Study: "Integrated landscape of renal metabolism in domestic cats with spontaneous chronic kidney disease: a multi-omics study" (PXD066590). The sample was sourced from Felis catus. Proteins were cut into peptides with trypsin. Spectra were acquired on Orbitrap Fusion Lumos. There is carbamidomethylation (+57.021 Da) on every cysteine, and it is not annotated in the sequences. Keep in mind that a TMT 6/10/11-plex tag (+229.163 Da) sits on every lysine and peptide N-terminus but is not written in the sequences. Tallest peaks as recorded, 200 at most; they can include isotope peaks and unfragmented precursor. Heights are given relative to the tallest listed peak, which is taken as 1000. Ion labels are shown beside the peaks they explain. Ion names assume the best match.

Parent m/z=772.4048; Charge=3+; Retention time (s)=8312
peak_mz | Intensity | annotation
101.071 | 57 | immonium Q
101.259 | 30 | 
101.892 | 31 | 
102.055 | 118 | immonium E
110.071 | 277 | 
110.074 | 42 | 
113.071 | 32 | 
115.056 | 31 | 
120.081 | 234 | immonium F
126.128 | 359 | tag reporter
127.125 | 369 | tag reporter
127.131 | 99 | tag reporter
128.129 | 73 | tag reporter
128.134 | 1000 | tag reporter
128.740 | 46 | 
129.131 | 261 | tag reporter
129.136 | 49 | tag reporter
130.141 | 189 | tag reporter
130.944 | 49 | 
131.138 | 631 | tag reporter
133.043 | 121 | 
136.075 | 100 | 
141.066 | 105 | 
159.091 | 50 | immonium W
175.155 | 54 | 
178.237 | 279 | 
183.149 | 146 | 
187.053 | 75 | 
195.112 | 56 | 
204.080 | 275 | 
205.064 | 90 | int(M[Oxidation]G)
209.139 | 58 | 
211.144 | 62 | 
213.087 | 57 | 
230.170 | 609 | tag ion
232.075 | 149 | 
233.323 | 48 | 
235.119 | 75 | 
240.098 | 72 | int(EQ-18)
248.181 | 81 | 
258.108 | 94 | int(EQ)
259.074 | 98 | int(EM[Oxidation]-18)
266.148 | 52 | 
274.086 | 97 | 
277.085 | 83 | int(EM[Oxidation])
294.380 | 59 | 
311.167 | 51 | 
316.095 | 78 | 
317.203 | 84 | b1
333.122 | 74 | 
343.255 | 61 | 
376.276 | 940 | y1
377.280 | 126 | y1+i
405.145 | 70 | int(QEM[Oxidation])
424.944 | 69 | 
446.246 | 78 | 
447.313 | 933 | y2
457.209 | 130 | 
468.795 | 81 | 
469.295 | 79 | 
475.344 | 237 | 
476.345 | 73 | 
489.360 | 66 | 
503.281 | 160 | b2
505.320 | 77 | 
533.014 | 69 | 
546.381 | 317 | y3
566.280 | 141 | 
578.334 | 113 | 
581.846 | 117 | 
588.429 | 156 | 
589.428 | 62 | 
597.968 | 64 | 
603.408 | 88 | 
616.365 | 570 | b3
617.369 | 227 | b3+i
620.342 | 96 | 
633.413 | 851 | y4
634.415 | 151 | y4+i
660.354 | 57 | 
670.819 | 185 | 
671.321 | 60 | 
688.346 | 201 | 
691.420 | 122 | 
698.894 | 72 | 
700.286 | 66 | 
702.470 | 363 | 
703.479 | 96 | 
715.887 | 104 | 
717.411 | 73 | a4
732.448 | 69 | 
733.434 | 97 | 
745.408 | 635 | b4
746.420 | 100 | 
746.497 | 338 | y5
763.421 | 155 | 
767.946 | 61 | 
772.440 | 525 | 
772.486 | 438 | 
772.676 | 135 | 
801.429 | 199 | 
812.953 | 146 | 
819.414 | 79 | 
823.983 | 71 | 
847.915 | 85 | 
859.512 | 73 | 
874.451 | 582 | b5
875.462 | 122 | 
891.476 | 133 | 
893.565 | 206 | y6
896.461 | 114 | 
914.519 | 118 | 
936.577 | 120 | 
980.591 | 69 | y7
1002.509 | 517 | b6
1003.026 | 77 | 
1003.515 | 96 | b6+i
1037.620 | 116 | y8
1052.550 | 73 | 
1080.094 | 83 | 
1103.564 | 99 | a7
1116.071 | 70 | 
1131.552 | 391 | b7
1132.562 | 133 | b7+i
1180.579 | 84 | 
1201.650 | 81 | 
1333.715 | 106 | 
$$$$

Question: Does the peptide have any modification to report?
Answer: Yes (oxidation on M8).

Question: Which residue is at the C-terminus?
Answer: It is lysine (K).

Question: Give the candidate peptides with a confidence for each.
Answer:
- SWIEEQEM[Oxidation]GSFLSVAK: near certain, 99%

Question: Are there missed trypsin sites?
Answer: Count: 0.